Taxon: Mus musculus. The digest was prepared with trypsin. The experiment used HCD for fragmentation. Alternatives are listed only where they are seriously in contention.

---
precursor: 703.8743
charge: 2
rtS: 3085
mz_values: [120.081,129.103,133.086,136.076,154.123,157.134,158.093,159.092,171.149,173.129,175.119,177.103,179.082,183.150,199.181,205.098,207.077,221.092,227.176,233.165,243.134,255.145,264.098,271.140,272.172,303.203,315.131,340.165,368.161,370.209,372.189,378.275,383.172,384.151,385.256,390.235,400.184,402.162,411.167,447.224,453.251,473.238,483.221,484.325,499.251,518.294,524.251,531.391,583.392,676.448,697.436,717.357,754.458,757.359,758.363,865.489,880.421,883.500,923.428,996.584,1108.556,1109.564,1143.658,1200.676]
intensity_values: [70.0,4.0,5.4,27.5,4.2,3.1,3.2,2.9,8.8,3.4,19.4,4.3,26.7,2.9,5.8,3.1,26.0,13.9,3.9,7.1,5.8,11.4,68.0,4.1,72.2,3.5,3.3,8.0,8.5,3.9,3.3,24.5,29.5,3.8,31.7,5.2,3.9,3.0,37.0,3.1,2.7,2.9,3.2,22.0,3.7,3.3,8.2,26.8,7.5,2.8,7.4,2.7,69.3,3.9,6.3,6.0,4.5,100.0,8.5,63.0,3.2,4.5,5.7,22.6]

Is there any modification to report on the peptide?
Yes: carbamylation on the N-terminus.

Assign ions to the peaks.
175.119 -> y1; 272.172 -> y2; 385.256 -> y3; 484.325 -> y4; 583.392 -> y5; 697.436 -> y6; 754.458 -> y7; 883.500 -> y8; 996.584 -> y9; 1143.658 -> y10; 1200.676 -> y11; 207.077 -> b1; 264.098 -> b2; 411.167 -> b3; 524.251 -> b4; 923.428 -> b8; 158.093 -> y1-NH3; 255.145 -> y2-NH3; 865.489 -> y8-H2O; 179.082 -> a1; 383.172 -> a3; 177.103 -> internal GF-CO; 205.098 -> internal GF; 243.134 -> internal IE; 271.140 -> internal GNV; 370.209 -> internal GNVV; 400.184 -> internal EGNV; 447.224 -> internal GFIE; 120.081 -> immonium F; 136.076 -> immonium Y

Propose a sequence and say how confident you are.
1) (+43.01)-YGFIEGNVVIPR (90%)